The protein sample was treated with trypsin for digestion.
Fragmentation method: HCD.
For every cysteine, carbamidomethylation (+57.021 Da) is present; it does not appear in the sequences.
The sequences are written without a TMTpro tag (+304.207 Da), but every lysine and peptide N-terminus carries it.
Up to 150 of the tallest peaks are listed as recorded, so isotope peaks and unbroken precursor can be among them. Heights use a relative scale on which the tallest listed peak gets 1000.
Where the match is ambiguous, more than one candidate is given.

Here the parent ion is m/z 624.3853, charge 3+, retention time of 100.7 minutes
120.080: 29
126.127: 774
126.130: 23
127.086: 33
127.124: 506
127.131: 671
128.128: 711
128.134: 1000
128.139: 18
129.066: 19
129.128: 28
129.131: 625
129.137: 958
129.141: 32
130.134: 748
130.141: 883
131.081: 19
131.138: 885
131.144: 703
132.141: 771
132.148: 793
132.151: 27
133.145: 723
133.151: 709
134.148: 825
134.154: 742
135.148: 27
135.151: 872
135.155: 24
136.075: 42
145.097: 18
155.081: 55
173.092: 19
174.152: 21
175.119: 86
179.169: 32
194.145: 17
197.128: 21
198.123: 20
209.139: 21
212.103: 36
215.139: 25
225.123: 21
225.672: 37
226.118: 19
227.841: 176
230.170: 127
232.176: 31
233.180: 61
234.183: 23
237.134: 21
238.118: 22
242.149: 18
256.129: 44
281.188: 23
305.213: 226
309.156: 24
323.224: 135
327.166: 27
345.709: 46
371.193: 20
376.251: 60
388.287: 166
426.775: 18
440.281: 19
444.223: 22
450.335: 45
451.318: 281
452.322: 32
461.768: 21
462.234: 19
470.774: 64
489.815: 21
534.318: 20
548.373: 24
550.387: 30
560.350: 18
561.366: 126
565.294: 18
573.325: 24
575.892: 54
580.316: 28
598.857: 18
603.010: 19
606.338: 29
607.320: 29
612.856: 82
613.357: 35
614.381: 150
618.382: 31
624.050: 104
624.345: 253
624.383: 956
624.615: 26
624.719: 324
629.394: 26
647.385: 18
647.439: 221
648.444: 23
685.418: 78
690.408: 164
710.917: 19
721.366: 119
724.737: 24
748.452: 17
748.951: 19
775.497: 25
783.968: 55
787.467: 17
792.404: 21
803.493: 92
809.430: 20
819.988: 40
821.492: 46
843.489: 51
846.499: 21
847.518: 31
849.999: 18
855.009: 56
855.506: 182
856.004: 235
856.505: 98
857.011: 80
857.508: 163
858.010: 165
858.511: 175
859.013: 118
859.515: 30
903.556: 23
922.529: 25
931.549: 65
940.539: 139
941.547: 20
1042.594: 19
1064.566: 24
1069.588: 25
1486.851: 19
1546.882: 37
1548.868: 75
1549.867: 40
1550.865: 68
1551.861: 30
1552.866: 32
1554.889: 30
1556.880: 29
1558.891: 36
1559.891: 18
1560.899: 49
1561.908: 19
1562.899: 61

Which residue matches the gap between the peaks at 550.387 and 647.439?
A difference of 97.052 is observed; it matches proline (P), residue mass 97.053.

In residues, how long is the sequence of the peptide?
9 amino acid residues.

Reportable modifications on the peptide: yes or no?
Nope.

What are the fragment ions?
y1	451.318
y2	550.387
y3	647.439
y5++	575.892
y8++	748.452
b1	376.251
b3	606.338
b4	721.366
b5	792.404
b6++	612.856
b8++	710.917
parent-H2O+++	618.382
parent+++	624.383
tag ion	305.213
reporter ion	126.127
reporter ion	126.130
reporter ion	127.124
reporter ion	127.131
reporter ion	128.128
reporter ion	128.134
reporter ion	128.139
reporter ion	129.128
reporter ion	129.131
reporter ion	129.137
reporter ion	129.141
reporter ion	130.134
reporter ion	130.141
reporter ion	131.138
reporter ion	131.144
reporter ion	132.141
reporter ion	132.148
reporter ion	132.151
reporter ion	133.145
reporter ion	133.151
reporter ion	134.148
reporter ion	134.154
reporter ion	135.148
reporter ion	135.151
reporter ion	135.155
y1 13C	452.322
b6++ 13C	613.357
parent+++ 13C	624.719
y3 13C	648.444
y8++ 13C	748.951

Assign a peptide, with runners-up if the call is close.
ATEDAKPVK [99%]

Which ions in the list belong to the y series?
y1, y2, y3, y5 and y8.

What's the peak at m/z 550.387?
The peak at m/z 550.387 comes from y2, that is, the last 2 residues (VK), charge 1+.

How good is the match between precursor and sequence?
The mass error is -0.3 ppm, as the calculated m/z is 624.3855.